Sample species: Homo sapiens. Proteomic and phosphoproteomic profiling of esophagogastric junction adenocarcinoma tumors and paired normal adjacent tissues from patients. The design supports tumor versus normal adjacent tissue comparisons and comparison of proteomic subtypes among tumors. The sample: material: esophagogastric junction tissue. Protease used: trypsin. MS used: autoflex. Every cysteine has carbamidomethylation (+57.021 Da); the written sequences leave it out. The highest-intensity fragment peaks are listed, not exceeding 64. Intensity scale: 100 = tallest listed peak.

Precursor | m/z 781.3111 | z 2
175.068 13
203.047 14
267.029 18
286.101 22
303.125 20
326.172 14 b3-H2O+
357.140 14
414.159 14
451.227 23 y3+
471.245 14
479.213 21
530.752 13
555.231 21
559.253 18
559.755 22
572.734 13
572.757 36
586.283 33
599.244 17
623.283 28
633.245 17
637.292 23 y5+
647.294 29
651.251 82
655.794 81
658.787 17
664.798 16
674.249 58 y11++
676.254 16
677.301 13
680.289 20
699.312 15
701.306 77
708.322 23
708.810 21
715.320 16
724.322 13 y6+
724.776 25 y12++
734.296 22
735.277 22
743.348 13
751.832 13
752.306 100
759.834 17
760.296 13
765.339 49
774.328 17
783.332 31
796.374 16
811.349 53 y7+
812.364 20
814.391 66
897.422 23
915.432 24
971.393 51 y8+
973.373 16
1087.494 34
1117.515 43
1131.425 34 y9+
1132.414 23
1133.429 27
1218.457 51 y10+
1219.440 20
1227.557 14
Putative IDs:
1) LTESCCSSDAFER 99%
Mods: only the fixed ones | Elemental formula: C61H96N18O26S2 | Theoretical neutral mass: 1560.6185 Da | Mass error: -6.9 ppm | Matched intensity: 20% | Source protein: TATA element modulatory factor (TMF1, P82094) | Position in protein: 313-325